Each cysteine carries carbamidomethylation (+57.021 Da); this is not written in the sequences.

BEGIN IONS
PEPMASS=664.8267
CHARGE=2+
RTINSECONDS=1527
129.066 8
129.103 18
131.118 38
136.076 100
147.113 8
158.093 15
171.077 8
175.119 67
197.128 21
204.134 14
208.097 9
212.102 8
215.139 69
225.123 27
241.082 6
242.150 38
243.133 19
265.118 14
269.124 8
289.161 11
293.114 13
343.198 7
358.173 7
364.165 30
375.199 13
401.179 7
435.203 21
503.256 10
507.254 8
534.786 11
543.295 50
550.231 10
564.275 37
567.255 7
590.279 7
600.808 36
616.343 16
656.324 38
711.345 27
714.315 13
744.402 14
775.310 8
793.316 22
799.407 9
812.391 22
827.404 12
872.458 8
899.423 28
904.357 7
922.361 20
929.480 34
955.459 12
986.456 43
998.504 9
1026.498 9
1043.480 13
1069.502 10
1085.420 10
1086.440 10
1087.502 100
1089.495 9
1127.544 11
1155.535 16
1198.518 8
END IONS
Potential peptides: {"LQTSSTFGGSSTR": 0.99}
Modified residues: none
Precursor error: +1.5 ppm
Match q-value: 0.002
Protein match: Keratin, type I cytoskeletal 15 (Krt15, Q61414)
Specificity: one end was not made by the enzyme
Stretches of unproven order: L1-Q2, G9-T12
Fragment annotation:
m/z 175.12: y1
m/z 507.25: y5
m/z 564.28: y6
m/z 711.35: y7
m/z 812.39: y8
m/z 899.42: y9
m/z 986.46: y10
m/z 1087.50: y11
m/z 242.15: b2
m/z 343.20: b3
m/z 158.09: y1-NH3
m/z 1069.50: y11-H2O
m/z 225.12: b2-NH3

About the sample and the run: The sample under study is from Mus musculus. The sample: material: prostate; treatment: untreated; time: 8 weeks. Proteins were cut into peptides with trypsin. The measurements used Q Exactive as the mass spectrometer and HCD for fragmentation.